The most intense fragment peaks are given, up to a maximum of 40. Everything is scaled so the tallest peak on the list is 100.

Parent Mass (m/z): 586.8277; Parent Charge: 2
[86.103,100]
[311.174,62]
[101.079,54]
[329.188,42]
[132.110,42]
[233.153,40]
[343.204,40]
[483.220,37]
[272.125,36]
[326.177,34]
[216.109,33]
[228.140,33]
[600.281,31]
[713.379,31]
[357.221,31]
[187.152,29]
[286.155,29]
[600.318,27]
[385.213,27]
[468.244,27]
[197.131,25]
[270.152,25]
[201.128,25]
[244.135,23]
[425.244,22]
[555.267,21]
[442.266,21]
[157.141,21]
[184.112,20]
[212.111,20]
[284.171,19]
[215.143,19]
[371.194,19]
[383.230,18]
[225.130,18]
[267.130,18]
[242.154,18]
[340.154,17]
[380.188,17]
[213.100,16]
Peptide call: ISQLDGVVQTL
Match confidence: almost certain, 99%
Modified residues: none; Precursor mass error: -3.4 ppm; Matched intensity: 32%; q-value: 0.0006; Order not shown by the fragments: I1-S2, D5-V7, V8-Q9, T10-L11
Peak identities: 311.174 b3-H2O | 329.188 b3 | 233.153 y2 | 343.204 y3-H2O | 272.125 internal-DGV | 713.379 b7 | 385.213 internal-LDGV | 201.128 b2 | 425.244 b4-NH3 | 442.266 b4 | 215.143 y2-H2O | 371.194 internal-DGVV

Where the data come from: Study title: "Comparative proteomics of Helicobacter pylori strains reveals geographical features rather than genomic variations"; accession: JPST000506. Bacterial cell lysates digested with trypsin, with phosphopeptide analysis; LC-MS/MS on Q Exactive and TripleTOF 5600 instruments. Peptides were produced with trypsin as the protease.